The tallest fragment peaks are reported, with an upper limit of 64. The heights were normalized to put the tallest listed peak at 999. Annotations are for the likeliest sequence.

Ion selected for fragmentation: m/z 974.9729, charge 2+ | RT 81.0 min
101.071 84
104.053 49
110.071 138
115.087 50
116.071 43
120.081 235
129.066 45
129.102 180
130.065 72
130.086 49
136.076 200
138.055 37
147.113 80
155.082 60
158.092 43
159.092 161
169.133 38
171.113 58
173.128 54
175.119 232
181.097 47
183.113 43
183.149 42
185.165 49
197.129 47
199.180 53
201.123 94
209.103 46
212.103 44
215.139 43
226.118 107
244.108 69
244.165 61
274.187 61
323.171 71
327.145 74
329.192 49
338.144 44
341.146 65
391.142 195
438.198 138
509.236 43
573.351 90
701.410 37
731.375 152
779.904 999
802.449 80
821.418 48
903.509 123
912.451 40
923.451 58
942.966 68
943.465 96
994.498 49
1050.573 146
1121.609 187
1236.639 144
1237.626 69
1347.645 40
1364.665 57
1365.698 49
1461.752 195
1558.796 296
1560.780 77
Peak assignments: 175.119 [y1], 274.187 [y2], 573.351 [y4], 701.410 [y5], 802.449 [y6], 903.509 [y7], 1050.573 [y8], 1121.609 [y9], 1236.639 [y10], 1461.752 [y12], 731.375 [y12 2+], 1558.796 [y13], 779.904 [y13 2+], 244.108 [b2], 391.142 [b3], 158.092 [y1-NH3], 327.145 [b3-CH4SO], 226.118 [int PQ], 323.171 [int PPQ], 341.146 [int PQD], 438.198 [int PPQD], 509.236 [int PPQDA], 101.071 [immonium Q], 104.053 [immonium M], 120.081 [immonium F], 159.092 [immonium W]
Rank 1: WGM(+15.99)PPQDAFTTQWLVR
Estimated probability: 0.99
Modifications: oxidation on M3
Formula: C90H129N23O24S
Mass error: +0.6 ppm
Explained intensity: 63%
Backbone bonds with an ion: 12 of 15
Order not shown by the fragments: W1-G2, P5-Q6, W13-L14

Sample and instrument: Sample source (organism): Homo sapiens. The sample: strain: VCaP; material: prostate cancer cell line. The proteins were cleaved with trypsin. Instrument: Q Exactive Plus (fragmentation by HCD).